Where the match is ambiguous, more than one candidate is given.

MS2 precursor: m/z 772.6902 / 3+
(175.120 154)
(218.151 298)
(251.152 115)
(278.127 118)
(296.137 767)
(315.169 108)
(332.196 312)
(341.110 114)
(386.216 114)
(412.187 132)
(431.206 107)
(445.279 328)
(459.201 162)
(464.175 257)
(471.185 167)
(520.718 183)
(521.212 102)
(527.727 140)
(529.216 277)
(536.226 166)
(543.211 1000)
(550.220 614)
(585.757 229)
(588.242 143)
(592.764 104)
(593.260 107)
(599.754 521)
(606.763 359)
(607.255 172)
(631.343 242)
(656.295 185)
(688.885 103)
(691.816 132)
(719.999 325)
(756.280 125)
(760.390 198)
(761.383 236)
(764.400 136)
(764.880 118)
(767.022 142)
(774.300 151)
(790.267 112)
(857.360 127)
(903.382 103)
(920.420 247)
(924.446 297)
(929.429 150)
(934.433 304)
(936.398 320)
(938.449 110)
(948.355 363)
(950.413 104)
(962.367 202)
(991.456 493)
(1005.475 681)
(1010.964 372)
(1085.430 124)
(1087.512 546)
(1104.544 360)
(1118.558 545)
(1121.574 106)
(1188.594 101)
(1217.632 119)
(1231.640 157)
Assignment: TGHYEC(cam)AEHLIAC(pam)EADLNAK
Assignment confidence: probable
Modifications: carbamidomethylation on C6 and propionamide on C13
Formula: C97H150N28O34S2
Calculated mass: 2315.0311 Da
Mass error: +7.6 ppm
Intensity explained: 54%
Organism: Homo sapiens
Order not shown by the fragments: T1-G2, C6-E8, A15-D16, A19-K20
Explained peaks: {"y2": 218.15, "int HL": 251.15, "b3-H2O": 278.13, "b3": 296.14, "y3-NH3": 315.17, "y3": 332.20, "a4": 431.21, "y4": 445.28, "b4": 459.20, "b9++": 543.21, "b5": 588.24, "b10++": 599.75, "y6": 631.34, "b11++": 656.30, "b12++": 691.82, "y18+++": 720.00, "y7": 760.39, "parent-NH3+++": 767.02, "y16-H2O++": 920.42, "y16++": 929.43, "y8": 934.43, "b16++": 936.40, "b8": 948.36, "y9": 1005.48, "y17++": 1010.96, "y10": 1118.56, "y11": 1231.64}

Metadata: Taxonomy: Homo sapiens. Sample details: strain: MDA-MB-231; material: cells; genotype: stable expression of Flag-UFL1; treatment: MG132; anti-Flag pull-down of Flag-UFL1; time: 6 h MG132; extract: anti-Flag immunoprecipitate, in-gel tryptic digest. Peptides were generated by digestion with trypsin. The instrument in this experiment was Q Exactive; ions were fragmented by HCD.